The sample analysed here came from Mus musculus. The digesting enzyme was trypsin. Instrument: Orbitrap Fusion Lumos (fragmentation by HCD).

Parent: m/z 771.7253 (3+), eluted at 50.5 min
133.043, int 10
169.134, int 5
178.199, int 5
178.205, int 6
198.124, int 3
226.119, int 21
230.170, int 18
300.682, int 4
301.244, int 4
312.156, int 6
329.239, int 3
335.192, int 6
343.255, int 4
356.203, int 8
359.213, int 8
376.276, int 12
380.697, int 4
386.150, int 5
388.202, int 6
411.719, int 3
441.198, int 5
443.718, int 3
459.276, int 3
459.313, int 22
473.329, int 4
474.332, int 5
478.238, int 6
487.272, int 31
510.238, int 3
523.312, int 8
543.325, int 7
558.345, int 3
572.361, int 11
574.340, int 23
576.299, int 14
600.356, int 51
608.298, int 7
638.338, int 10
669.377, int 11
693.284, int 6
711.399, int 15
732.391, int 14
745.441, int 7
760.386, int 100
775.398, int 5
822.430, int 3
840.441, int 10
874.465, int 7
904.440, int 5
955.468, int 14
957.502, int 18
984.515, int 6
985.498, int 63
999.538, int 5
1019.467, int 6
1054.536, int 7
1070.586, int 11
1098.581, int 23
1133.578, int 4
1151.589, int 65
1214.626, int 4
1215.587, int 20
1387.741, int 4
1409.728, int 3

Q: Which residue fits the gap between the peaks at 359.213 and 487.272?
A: A difference of 128.059 is observed; it matches glutamine (Q), residue mass 128.059.

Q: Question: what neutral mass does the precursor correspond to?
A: 2312.154 Da, calculated as (m/z − 1.00728) × 3.

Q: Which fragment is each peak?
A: y1 +K(tmt) 376.276, y2 +M(ox) 523.312, y3 +D 638.338, y4 +H 775.398, y4 2+ 388.202, y5 +E 904.440, y6 +D 1019.467, y6 2+ 510.238, y8 +PV 1215.587, y8 2+ 608.298, b1 +(tmt)-E 359.213, b2 +Q 487.272, b3 +I 600.356, b4 +C(cam) 760.386, b6 +PQ 985.498, b7 +I 1098.581, b10 +PVD 1409.728, y2-CH4SO 459.313, y3-CH4SO 574.340, y4-CH4SO 711.399, y4-CH4SO 2+ 356.203, y5-CH4SO 840.441, y5-H2O 2+ 443.718, y6-CH4SO 955.468, y6-CH4SO 2+ 478.238, y7-CH4SO 1054.536, y8-CH4SO 1151.589, y8-CH4SO 2+ 576.299, a2 459.276, a3 572.361, a4 732.391, a6 957.502, a7 1070.586, int(PQ-CO) 198.124, int(PQ) 226.119, int(PVD) 312.156, int(C(cam)PQ) 386.150, int(PVDE) 441.198, int(PVDEHD) 693.284, C(cam) immonium 133.043, whole tag 230.170

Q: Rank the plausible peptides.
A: (tmt)-EQIC(cam)PQIPVDEHDM(ox)K(tmt)
Confidence: 0.99

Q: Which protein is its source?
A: 5-formyltetrahydrofolate cyclo-ligase (Mthfs, Q9D110), residues 177 to 191; it is shared, with other genes numbering 1.

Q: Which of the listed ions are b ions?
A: b1, b2, b3, b4, b6, b7 and b10.